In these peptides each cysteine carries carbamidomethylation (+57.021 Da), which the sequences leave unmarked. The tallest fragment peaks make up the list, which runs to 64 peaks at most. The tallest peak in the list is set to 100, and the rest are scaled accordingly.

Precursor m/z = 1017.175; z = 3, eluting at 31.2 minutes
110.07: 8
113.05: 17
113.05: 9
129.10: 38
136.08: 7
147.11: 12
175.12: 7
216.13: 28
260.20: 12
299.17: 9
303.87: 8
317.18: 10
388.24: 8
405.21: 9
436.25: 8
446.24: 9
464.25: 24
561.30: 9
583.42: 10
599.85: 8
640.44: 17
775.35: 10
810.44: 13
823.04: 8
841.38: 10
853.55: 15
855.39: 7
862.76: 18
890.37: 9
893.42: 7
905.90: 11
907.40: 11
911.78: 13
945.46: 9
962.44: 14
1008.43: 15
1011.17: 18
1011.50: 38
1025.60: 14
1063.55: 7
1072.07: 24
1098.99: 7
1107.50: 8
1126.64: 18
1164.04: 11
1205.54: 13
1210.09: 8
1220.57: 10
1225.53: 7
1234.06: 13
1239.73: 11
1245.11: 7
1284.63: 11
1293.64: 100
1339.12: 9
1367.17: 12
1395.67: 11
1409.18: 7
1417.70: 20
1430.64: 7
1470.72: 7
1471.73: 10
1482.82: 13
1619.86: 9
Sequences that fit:
  SKTFPACDGSHNKHNELTGDNVGPLILK (firm)
Mods: only the fixed ones | Formula: C131H209N39O43S | Matched intensity: 79% | Backbone bonds with an ion: 17 of 27 | Organism: Homo sapiens | Neutral mass: 3048.503 Da
Peak annotations: 1293.64 -> y24++, 1011.50 -> precursor-NH3+++, 129.10 -> y1-H2O, 216.13 -> b2, 464.25 -> b4, 1072.07 -> y20++, 1417.70 -> y26++, 1126.64 -> y11, 1011.17 -> precursor-H2O+++, 640.44 -> y6, 853.55 -> y8, 962.44 -> b17++, 1025.60 -> y10, 1482.82 -> y14, 810.44 -> y15++, 1234.06 -> b23++, 1205.54 -> b22++, 911.78 -> y25+++, 260.20 -> y2, 147.11 -> y1, 1367.17 -> y25++, 905.90 -> b16++, 1239.73 -> y12, 1395.67 -> b26++, 1284.63 -> y24-H2O++, 907.40 -> b8, 841.38 -> b15++, 583.42 -> y5, 317.18 -> b3, 775.35 -> b7-NH3, 299.17 -> b3-H2O, 561.30 -> b5, 945.46 -> y26+++, 890.37 -> b8-NH3, 1339.12 -> b25++, 1619.86 -> y15, 446.24 -> b4-H2O, 110.07 -> imm. H, 436.25 -> a4, 1409.18 -> y26-NH3++, 1430.64 -> b13, 1063.55 -> y20-NH3++, 1245.11 -> y23++, 1225.53 -> b23-NH3++, 1098.99 -> b20++

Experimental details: Sample: Homo sapiens. Conditions of this sample: material: right atrium biopsy; clinical group: mitral valve regurgitation; fraction: 8. Digestion was done with trypsin. Setup: Q Exactive, HCD.